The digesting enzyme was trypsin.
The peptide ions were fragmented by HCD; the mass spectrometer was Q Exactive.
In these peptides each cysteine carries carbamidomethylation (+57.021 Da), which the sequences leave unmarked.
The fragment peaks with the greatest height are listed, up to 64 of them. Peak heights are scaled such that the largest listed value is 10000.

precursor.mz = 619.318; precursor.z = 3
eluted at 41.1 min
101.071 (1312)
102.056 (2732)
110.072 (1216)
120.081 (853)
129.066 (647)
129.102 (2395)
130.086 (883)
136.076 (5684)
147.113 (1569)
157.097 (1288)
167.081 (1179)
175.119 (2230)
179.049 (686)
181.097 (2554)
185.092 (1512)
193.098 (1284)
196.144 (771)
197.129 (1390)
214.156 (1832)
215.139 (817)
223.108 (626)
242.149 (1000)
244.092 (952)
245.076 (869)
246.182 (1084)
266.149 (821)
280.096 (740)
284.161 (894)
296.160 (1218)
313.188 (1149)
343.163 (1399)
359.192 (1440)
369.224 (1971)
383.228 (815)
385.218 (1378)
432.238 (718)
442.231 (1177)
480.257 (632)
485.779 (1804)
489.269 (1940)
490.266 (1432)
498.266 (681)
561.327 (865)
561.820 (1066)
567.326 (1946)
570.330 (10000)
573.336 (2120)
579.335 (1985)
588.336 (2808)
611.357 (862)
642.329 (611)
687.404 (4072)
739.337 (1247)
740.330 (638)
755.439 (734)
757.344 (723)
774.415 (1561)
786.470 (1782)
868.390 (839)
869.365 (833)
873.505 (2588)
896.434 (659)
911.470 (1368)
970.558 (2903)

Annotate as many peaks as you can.
147.113	y1
246.182	y2
489.269	y4
588.336	y5
687.404	y6
786.470	y7
873.505	y8
970.558	y9
485.779	y9²⁺
242.149	b2
313.188	b3
498.266	b5
642.329	b7
757.344	b8
129.102	y1-H2O
130.086	y1-NH3
570.330	y5-H2O
296.160	b3-NH3
480.257	b5-H2O
739.337	b8-H2O
740.330	b8-NH3
868.390	b9-H2O
869.365	b9-NH3
101.071	a1
214.156	a2
157.097	int PS-CO
167.081	int PS-H2O
185.092	int PS
244.092	int NE
245.076	int DE
266.149	int PSV-H2O
284.161	int PSV
343.163	int VNE
383.228	int PSVV
442.231	int VVNE
102.056	imm. E

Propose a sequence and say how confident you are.
* QIAANSGDEPSVVVNEVK	confident

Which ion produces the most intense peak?
The m/z 570.330 peak is y5-H2O, meaning the last 5 residues (VNEVK), charge 1+ after loss of water.